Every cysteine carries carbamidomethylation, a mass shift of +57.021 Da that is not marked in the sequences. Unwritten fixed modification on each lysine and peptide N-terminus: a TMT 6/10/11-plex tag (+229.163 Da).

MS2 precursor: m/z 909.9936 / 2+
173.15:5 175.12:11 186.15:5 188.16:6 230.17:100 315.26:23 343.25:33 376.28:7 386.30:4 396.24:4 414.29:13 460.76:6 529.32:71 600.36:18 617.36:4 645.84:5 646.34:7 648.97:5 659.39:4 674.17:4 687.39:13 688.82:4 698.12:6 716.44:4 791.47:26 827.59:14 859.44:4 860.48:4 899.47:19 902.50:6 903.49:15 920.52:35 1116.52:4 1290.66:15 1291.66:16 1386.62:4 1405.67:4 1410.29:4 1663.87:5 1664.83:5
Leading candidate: IADASPDEGW[+15.9949]KR (75%)
Neutral mass: 1817.973 Da
Fragment ions:
230.17,intact tag
529.32,b3
920.52,y5
343.25,b1
791.47,y4
315.26,a1
899.47,b7
600.36,b4
1291.66,y9 M+1
903.49,y5-17
1290.66,y9
687.39,b5
414.29,b2
175.12,y1
646.34,y9^2+ M+1
902.50,y5-18
645.84,y9^2+
617.36,int. GW[+15.9949]K
659.39,a5
716.44,y3-18
386.30,a2

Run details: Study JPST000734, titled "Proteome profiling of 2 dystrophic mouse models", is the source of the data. Source species: Mus musculus. Sample conditions: strain: C57BL/6 background; material: tibialis anterior muscle; health: mixed: healthy and Duchenne muscular dystrophy models; time: 80 weeks of age; multiplexed genotypes: wild type, mdx, mdx52 (3 mice each); fraction: IEF fraction 49. Protease used: trypsin. The fragmentation method was HCD, and the measurements were made on Q Exactive.